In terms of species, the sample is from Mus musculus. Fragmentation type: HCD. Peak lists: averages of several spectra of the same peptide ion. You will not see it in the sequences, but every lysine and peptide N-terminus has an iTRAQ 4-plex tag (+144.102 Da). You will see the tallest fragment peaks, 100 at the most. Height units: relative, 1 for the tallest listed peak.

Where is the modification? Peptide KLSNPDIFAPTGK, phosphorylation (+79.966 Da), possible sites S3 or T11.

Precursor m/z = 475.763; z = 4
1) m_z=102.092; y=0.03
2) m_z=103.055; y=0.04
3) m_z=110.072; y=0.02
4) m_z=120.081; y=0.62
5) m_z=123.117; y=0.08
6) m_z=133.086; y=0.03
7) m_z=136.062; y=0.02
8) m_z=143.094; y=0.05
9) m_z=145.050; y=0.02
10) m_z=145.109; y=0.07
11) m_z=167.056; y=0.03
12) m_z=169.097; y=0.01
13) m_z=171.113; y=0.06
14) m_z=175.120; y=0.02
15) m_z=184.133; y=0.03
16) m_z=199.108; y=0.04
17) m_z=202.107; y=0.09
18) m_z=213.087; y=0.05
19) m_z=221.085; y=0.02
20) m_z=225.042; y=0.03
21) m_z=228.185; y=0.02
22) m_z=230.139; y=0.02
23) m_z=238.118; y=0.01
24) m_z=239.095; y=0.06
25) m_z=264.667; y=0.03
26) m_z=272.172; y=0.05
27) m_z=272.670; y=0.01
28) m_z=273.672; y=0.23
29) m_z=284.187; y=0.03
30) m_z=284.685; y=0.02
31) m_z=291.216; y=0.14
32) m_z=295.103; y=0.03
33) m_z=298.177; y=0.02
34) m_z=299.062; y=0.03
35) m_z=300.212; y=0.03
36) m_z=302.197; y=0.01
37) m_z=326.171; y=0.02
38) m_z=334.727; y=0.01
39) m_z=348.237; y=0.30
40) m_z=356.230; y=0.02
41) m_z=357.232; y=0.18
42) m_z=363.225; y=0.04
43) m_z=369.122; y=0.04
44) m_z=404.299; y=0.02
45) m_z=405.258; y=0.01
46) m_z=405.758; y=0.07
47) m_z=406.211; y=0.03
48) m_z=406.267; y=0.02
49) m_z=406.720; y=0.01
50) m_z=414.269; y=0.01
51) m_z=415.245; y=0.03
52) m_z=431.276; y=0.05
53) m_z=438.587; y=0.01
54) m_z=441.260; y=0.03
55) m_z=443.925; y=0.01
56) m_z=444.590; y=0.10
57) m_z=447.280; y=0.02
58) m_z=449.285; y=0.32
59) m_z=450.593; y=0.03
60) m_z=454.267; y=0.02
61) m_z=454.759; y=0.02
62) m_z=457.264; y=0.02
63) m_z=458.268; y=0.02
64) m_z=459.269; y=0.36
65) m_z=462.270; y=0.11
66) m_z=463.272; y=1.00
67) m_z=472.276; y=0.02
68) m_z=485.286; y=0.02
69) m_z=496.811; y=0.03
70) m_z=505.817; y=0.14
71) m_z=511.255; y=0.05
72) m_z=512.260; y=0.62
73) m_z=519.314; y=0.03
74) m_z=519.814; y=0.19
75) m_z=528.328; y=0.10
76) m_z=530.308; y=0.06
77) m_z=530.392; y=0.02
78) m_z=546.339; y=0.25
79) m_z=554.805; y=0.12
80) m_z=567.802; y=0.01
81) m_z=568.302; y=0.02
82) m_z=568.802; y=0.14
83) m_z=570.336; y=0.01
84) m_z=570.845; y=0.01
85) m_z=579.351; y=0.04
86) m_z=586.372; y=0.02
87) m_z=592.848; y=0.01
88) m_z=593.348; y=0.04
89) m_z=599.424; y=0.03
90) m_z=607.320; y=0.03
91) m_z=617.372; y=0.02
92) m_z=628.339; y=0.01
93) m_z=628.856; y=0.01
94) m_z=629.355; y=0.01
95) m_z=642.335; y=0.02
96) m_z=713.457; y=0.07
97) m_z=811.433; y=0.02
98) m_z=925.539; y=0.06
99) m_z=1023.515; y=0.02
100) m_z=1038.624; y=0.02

Site: S3. Peptide: KLS(+79.97)NPDIFAPTGK. Judged by y3 at 449.285, b6 2+ at 512.260 and y4 at 546.339, the fit is to S3 and not to T11.

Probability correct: 0.99
Fragment assignments: 120.081 [imm(F)], 145.109 [tag ion], 169.097 [internal AP], 171.113 [internal PT-CO], 199.108 [internal PT], 213.087 [internal PD], 264.667 [y4-H2O 2+], 273.672 [y4 2+], 291.216 [y1], 300.212 [b3-H3PO4 2+], 326.171 [internal PDI], 348.237 [y2], 357.232 [b4-H3PO4 2+], 405.758 [b5-H3PO4 2+], 431.276 [y3-H2O], 449.285 [y3], 463.272 [b6-H3PO4 2+], 512.260 [b6 2+], 519.814 [b7-H3PO4 2+], 528.328 [y4-H2O], 530.392 [b2], 546.339 [y4], 568.802 [b7 2+], 593.348 [b8-H3PO4 2+], 617.372 [y5], 642.335 [b8 2+], 713.457 [b4-H3PO4], 811.433 [b4], 925.539 [b6-H3PO4], 1023.515 [b6], 1038.624 [b7-H3PO4]